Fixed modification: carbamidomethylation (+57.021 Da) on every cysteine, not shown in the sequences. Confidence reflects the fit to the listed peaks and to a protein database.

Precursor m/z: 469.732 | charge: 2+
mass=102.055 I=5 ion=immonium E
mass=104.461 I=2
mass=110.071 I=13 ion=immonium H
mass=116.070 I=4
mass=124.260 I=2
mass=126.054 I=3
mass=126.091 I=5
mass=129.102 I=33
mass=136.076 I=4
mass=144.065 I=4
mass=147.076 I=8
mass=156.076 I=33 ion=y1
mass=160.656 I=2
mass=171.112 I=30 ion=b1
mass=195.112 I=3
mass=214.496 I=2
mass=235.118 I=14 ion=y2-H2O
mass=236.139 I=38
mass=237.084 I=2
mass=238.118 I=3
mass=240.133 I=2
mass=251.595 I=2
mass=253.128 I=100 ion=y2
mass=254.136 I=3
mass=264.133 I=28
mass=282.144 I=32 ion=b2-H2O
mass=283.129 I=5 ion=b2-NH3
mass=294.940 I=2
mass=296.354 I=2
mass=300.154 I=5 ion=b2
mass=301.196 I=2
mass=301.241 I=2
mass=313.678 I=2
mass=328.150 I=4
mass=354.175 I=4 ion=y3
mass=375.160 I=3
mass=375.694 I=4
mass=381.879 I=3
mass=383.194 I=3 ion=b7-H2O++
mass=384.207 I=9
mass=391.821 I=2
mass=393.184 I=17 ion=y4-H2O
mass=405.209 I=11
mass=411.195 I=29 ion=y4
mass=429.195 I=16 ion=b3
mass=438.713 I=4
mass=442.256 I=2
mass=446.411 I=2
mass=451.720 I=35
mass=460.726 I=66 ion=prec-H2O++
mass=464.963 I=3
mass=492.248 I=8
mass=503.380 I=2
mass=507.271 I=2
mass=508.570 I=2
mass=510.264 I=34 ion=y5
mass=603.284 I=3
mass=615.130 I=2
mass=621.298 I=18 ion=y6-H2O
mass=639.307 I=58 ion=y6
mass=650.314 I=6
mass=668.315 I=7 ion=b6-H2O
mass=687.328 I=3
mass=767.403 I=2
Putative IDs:
1. [Acetyl]-KEEVGTPH (very high)
Molecular formula: C40H63N11O15; Matched intensity: 64%; Backbone bonds with an ion: 7 of 7; From protein: Leucine-rich repeat neuronal protein 4 (LRRN4, Q8WUT4); Precursor neutral mass: 937.449 Da

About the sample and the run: Sample organism: Homo sapiens. Fragmentation technique: HCD.